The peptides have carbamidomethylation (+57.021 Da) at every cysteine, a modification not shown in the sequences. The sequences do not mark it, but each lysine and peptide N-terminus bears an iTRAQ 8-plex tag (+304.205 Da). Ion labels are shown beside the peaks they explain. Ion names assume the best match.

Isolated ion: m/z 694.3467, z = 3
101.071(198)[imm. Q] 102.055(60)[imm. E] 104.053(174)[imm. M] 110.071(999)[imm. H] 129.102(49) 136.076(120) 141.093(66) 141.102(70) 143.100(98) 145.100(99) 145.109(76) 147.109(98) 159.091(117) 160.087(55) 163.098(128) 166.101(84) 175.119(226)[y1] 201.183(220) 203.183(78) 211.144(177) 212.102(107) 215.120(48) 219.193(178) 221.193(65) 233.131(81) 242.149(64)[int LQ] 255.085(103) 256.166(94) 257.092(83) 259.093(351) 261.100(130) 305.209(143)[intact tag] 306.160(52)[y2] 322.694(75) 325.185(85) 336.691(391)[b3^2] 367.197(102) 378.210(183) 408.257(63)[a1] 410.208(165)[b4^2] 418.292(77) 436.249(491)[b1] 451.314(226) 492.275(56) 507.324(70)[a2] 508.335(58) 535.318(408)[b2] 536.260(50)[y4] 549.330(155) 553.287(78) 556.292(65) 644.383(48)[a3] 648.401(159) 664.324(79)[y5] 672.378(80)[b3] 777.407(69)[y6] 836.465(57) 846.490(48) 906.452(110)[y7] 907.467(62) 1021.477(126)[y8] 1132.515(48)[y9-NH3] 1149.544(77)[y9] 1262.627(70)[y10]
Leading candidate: MVHM(+15.99)LQDELQMVMR - firm, 99%
Elemental formula: C80[13C]7H149N24[15N]O25S4 | Calculated monoisotopic mass: 2080.0244 Da | Mass error: -3.0 ppm | Matched intensity: 50% | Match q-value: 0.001 | Observed mass: 2080.018 Da | Order not shown by the fragments: M11-V12

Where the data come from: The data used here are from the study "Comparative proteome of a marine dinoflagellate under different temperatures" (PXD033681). Species sampled: Prorocentrum donghaiense. Recorded for this sample: material: cells; medium: K medium in filtered seawater (30 psu); itraq mix: 19, 22, 25 and 28 °C, two biological replicates each. Protease used: trypsin. Fragment spectra were generated by HCD and measured on Q Exactive.